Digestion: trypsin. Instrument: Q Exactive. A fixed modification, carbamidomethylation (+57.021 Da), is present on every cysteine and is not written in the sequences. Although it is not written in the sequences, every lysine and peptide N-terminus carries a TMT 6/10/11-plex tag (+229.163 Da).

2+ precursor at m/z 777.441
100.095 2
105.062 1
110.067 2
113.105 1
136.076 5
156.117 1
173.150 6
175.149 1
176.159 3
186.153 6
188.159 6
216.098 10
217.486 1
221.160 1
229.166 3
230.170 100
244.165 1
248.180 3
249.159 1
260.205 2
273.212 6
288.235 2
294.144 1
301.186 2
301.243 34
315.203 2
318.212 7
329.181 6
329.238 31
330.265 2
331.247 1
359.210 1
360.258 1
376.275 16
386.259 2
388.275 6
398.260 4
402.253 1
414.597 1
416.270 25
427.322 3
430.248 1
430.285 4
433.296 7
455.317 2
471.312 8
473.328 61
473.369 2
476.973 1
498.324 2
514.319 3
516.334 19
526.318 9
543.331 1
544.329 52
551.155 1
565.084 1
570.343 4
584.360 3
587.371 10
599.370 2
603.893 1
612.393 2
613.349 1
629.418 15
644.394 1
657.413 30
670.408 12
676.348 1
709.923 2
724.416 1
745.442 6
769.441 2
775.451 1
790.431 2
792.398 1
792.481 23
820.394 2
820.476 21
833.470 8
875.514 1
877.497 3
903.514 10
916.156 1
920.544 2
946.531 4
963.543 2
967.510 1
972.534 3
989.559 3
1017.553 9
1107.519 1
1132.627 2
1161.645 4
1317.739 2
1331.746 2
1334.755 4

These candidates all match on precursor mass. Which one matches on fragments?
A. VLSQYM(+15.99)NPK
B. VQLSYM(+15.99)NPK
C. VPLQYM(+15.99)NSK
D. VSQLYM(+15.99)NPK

D (VSQLYM(+15.99)NPK). Series b and y, matched ions: 7 for A, 7 for B, 2 for C and 9 for D.

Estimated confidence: confident, 99%
Fragment matches: [(230.170, "tag ion"), (473.328, "y2"), (544.329, "b3"), (301.243, "a1"), (329.238, "b1"), (657.413, "b4"), (416.270, "b2"), (792.481, "a5"), (820.476, "b5"), (516.334, "a3"), (376.275, "y1"), (629.418, "a4"), (670.408, "y4-CH4SO"), (903.514, "b6-CH4SO"), (216.098, "internal SQ"), (587.371, "y3"), (1017.553, "b7-CH4SO"), (526.318, "b3-H2O"), (833.470, "y5-CH4SO"), (329.181, "internal SQL"), (388.275, "a2"), (745.442, "precursor-CH4SO++"), (136.076, "immonium Y"), (1161.645, "y8-CH4SO"), (570.343, "y3-NH3"), (398.260, "b2-H2O"), (455.317, "y2-H2O"), (967.510, "b6")]